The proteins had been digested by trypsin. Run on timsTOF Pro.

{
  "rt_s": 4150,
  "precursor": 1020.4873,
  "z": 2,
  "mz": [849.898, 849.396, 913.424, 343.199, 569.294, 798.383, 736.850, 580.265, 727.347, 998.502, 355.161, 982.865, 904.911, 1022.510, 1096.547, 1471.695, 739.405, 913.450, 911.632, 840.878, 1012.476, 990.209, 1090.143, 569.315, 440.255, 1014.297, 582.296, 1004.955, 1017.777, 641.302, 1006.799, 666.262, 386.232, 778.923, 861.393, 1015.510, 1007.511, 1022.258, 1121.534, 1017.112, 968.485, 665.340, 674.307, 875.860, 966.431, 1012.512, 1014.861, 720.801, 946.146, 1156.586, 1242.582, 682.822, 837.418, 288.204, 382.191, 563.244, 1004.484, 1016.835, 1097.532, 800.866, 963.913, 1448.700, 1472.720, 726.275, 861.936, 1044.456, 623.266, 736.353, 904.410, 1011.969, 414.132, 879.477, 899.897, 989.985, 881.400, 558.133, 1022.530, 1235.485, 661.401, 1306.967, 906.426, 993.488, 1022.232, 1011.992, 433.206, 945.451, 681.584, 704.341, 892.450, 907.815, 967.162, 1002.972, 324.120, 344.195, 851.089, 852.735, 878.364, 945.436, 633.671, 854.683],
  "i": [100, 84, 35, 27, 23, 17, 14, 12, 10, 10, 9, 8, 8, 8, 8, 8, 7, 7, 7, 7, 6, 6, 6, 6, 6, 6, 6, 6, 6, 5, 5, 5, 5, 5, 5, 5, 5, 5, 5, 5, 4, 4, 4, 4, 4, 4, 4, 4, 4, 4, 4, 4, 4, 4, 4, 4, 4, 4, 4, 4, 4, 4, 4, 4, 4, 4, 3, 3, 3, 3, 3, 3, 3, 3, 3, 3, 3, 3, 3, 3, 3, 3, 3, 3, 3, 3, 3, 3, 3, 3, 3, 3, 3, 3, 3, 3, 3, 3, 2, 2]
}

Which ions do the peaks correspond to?
mz,ion
849.898,y15++ isotope
849.396,y15++
913.424,y16++
343.199,b3+
569.294,b5+
798.383,y6+
580.265,y4+
727.347,y5+
355.161,int. QPE
904.911,y16-NH3++
1022.510,y9-NH3+
1096.547,y10+
1471.695,y13+
840.878,y15-NH3++
1012.476,precursor-NH3++ isotope
440.255,b4+
968.485,y8+
1242.582,b12+
563.244,y4-NH3+
800.866,y14++
736.353,y13++
904.410,y16-H2O++
1011.969,precursor-NH3++
433.206,y3+

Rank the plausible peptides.
TLQPEPDYGAAVAFFEER, 99%

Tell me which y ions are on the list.
y3, y4, y5, y6, y8, y10, y13, y14, y15 and y16.

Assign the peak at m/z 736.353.
The peak at m/z 736.353 belongs to y13++, i.e. the last 13 residues (PDYGAAVAFFEER), charge 2+.